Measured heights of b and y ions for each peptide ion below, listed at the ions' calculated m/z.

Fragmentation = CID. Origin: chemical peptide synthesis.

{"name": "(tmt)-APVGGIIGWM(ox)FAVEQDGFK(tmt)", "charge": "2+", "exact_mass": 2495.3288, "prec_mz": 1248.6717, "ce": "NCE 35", "peaks": [[376.276, 7.0, "y1"], [497.328, 4.0, "b3"], [523.344, 3.0, "y2"], [554.350, 2.0, "b4"], [580.366, 100.0, "y3"], [611.371, 6.0, "b5"], [695.393, 16.0, "y4"], [724.456, 13.0, "b6"], [823.451, 11.0, "y5"], [830.406, 1.0, "y12++"], [837.540, 17.0, "b7"], [886.948, 6.0, "y13++"], [894.561, 9.0, "b8"], [952.494, 17.0, "y6"], [972.000, 4.0, "y15++"], [1000.511, 3.0, "y16++"], [1050.045, 3.0, "y17++"], [1051.562, 11.0, "y7"], [1080.640, 15.0, "b9"], [1098.572, 13.0, "y18++"], [1122.599, 8.0, "y8"], [1227.676, 5.0, "b10"], [1269.668, 10.0, "y9"], [1374.744, 3.0, "b11"], [1416.703, 7.0, "y10"], [1445.781, 5.0, "b12"], [1544.850, 10.0, "b13"], [1602.782, 1.0, "y11"], [1659.804, 13.0, "y12"], [1673.892, 9.0, "b14"], [1772.888, 5.0, "y13"], [1801.951, 6.0, "b15"], [1916.978, 24.0, "b16"], [1942.993, 2.0, "y15"], [1973.999, 1.0, "b17"], [2000.015, 1.0, "y16"]]}

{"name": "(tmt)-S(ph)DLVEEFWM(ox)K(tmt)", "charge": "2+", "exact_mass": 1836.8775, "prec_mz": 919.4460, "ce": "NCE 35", "peaks": [[376.276, 82.7, "y1"], [397.169, 20.4, "b1"], [493.254, 1.0, "y5++"], [512.195, 55.1, "b2"], [523.311, 19.4, "y2"], [557.776, 2.0, "y6++"], [607.310, 9.2, "y7++"], [625.280, 48.0, "b3"], [709.390, 66.3, "y3"], [721.365, 4.1, "y9++"], [724.348, 92.9, "b4"], [853.391, 92.9, "b5"], [856.459, 100.0, "y4"], [982.433, 50.0, "b6"], [985.501, 62.2, "y5"], [1114.544, 97.0, "y6"], [1129.502, 30.6, "b7"], [1213.612, 46.9, "y7"], [1315.581, 20.4, "b8"], [1326.697, 63.3, "y8"], [1441.724, 35.7, "y9"], [1462.616, 22.4, "b9"]]}

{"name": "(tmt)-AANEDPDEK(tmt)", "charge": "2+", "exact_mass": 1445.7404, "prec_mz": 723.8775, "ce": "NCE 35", "peaks": [[301.207, 11.0, "b1"], [372.244, 6.0, "b2"], [376.276, 10.0, "y1"], [486.287, 8.0, "b3"], [505.318, 62.0, "y2"], [615.330, 16.0, "b4"], [620.345, 1.0, "y3"], [717.398, 100.0, "y4"], [730.357, 52.0, "b5"], [832.425, 9.0, "y5"], [942.437, 44.0, "b7"], [961.468, 6.0, "y6"], [1071.479, 10.0, "b8"], [1075.510, 3.0, "y7"], [1146.548, 7.0, "y8"]]}

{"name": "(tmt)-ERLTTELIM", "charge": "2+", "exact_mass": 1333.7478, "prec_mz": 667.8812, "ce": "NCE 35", "peaks": [[263.142, 3.0, "y2"], [359.213, 2.0, "b1"], [415.750, 2.0, "b5++"], [480.272, 48.0, "b6++"], [488.778, 1.0, "y8++"], [515.314, 3.0, "b2"], [536.814, 100.0, "b7++"], [593.356, 87.0, "b8++"], [628.398, 1.0, "b3"], [959.536, 10.0, "b6"], [976.550, 2.0, "y8"], [1072.620, 26.0, "b7"], [1185.704, 5.0, "b8"]]}

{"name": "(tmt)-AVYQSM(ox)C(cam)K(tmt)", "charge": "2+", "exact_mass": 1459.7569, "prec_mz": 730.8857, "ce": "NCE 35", "peaks": [[301.207, 66.0, "b1"], [376.276, 22.0, "y1"], [400.276, 97.0, "b2"], [531.252, 1.0, "y6++"], [536.306, 45.0, "y2"], [563.339, 73.0, "b3"], [580.786, 7.0, "y7++"], [683.342, 16.0, "y3"], [691.398, 99.0, "b4"], [770.374, 47.0, "y4"], [778.430, 35.0, "b5"], [898.432, 46.0, "y5"], [925.465, 16.0, "b6"], [1061.496, 100.0, "y6"], [1085.496, 10.0, "b7"], [1160.564, 41.0, "y7"]]}

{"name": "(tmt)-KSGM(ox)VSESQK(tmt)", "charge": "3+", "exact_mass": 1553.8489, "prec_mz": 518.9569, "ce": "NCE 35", "peaks": [[252.671, 3.1, "y2++"], [296.187, 10.9, "y3++"], [325.181, 9.4, "b4++"], [358.265, 1.6, "b1"], [360.708, 10.9, "y4++"], [374.715, 20.3, "b5++"], [376.276, 79.7, "y1"], [404.224, 21.9, "y5++"], [418.231, 32.8, "b6++"], [445.297, 10.9, "b2"], [453.758, 12.5, "y6++"], [482.752, 89.1, "b7++"], [502.319, 18.8, "b3"], [504.334, 67.2, "y2"], [526.268, 15.6, "b8++"], [527.276, 7.8, "y7++"], [555.787, 3.1, "y8++"], [590.297, 100.0, "b9++"], [591.366, 84.4, "y3"], [599.303, 3.1, "y9++"], [649.354, 9.4, "b4"], [720.409, 15.6, "y4"], [748.422, 17.2, "b5"], [807.441, 9.4, "y5"], [835.455, 6.2, "b6"], [964.497, 3.1, "b7"]]}

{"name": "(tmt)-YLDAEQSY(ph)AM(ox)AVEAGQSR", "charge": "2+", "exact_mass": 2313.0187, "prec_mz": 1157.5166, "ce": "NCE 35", "peaks": [[393.234, 11.0, "b1"], [447.231, 7.0, "y4"], [506.318, 13.0, "b2"], [518.268, 25.0, "y5"], [621.345, 100.0, "b3"], [647.311, 28.0, "y6"], [692.382, 14.0, "b4"], [746.379, 10.0, "y7"], [747.308, 2.0, "y13++"], [817.416, 17.0, "y8"], [821.424, 31.0, "b5"], [949.483, 20.0, "b6"], [964.452, 7.0, "y9"], [1035.489, 11.0, "y10"], [1036.515, 12.0, "b7"], [1278.518, 5.0, "y11"], [1279.545, 11.0, "b8"], [1350.582, 11.0, "b9"], [1365.550, 11.0, "y12"], [1497.617, 9.0, "b10"], [1568.654, 6.0, "b11"], [1622.652, 3.0, "y14"], [1667.723, 17.0, "b12"], [1693.689, 44.0, "y15"], [1796.765, 11.0, "b13"], [1808.716, 7.0, "y16"], [1867.802, 6.0, "b14"], [1921.800, 6.0, "y17"], [1924.824, 2.0, "b15"]]}

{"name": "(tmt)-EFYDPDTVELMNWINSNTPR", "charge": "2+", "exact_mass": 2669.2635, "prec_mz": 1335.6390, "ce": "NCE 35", "peaks": [[506.281, 6.0, "b2"], [574.294, 2.0, "y5"], [669.345, 10.0, "b3"], [688.337, 4.0, "y6"], [784.371, 100.0, "b4"], [801.421, 4.0, "y7"], [881.424, 1.0, "b5"], [987.501, 5.0, "y8"], [996.451, 21.0, "b6"], [1097.499, 3.0, "b7"], [1101.544, 9.0, "y9"], [1196.567, 5.0, "b8"], [1232.584, 7.0, "y10"], [1345.668, 7.0, "y11"], [1438.694, 4.0, "b10"], [1474.711, 11.0, "y12"], [1569.734, 4.0, "b11"], [1573.779, 4.0, "y13"], [1674.827, 19.0, "y14"], [1683.777, 3.0, "b12"], [1789.854, 2.0, "y15"], [1869.857, 10.0, "b13"], [1886.906, 72.0, "y16"], [1982.941, 2.0, "b14"]]}